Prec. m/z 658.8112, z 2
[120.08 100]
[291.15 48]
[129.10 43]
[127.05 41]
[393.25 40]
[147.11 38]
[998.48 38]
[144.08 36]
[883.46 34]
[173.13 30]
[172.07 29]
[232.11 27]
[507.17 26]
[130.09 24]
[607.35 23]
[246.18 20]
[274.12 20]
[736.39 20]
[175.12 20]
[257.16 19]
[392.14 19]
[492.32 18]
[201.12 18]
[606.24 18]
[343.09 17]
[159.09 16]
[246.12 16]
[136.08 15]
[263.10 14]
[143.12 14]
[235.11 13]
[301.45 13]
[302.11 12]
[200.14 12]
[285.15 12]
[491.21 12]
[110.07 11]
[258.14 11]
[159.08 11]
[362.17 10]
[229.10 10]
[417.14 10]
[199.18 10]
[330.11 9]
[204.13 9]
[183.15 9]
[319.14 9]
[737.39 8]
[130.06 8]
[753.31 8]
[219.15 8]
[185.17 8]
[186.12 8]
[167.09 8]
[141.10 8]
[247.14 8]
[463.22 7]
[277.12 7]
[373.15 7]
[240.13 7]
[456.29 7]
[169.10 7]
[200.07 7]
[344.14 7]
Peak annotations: 120.08 imm F, 129.10 y1-H2O+, 130.09 y1-NH3+, 144.08 a1+, 147.11 y1+, 172.07 b1+, 219.15 internal VF-CO, 235.11 internal FD-CO, 246.18 y2+, 247.14 internal VF, 263.10 internal FD, 277.12 internal FE, 291.15 a2+, 302.11 b2-NH3+, 319.14 b2+, 344.14 internal EDV, 362.17 internal DVF, 392.14 internal DFE, 393.25 y3+, 417.14 b3-NH3+, 491.21 internal FEDV, 492.32 y4+, 507.17 internal DFED, 607.35 y5+, 736.39 y6+, 883.46 y7+, 998.48 y8+
Best match: (cam)-NFDFEDVFVK
Assignment confidence: favoured, 75%
Competing matches: none
Precursor neutral mass: 1315.608 Da

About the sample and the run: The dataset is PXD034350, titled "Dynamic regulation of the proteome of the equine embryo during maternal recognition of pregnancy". Sample organism: Equus caballus. Embryo samples concentrated on 10K Amicon filters, short SDS-PAGE, in-gel reduction, alkylation, LysC and trypsin digestion; nano-LC on a 50 cm C18 EasySpray column coupled to a Q Exactive HF-X, data-dependent acquisition, MaxQuant analysis. Recorded for this sample: material: embryo (conceptus). Cleaved with trypsin. Fragmentation | HCD.